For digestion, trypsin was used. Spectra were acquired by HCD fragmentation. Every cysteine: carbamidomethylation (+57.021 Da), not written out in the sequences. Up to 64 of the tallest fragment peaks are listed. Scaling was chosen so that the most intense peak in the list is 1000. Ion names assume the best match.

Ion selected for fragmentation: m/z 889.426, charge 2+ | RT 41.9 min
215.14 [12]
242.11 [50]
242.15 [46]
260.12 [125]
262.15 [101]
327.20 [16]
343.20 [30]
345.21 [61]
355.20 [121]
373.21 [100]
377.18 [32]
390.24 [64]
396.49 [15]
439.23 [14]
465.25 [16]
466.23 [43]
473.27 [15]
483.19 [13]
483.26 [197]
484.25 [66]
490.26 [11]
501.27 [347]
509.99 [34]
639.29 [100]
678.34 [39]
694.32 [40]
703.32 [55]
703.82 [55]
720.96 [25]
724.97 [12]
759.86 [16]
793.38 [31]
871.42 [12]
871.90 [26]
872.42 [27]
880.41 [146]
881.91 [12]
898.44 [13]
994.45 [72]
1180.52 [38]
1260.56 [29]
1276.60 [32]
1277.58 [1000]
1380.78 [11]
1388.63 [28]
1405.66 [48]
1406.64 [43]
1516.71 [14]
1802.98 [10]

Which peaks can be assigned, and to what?
int TL	215.14
b(3)-H2O	242.11
int LQ	242.15
b(3)	260.12
y(2)	262.15
int TLQ	343.20
a(4)	345.21
b(4)-H2O	355.20
b(4)	373.21
y(3)	377.18
a(5)	473.27
b(5)-H2O	483.26
y(4)	490.26
b(5)	501.27
y(11)^2	639.29
y(6)	678.34
y(12)-H2O^2	694.32
y(12)^2	703.32
y(12)^2 M+1	703.82
y(13)^2	759.86
y(7)	793.38
y(8)	880.41
b(8)	898.44
y(9)	994.45
y(10)	1180.52
y(11)-NH3	1260.56
y(11)	1277.58
y(12)-NH3	1388.63
b(14)	1516.71

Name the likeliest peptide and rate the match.
TGTLQPWNSDSTLN(deam)SR (confident)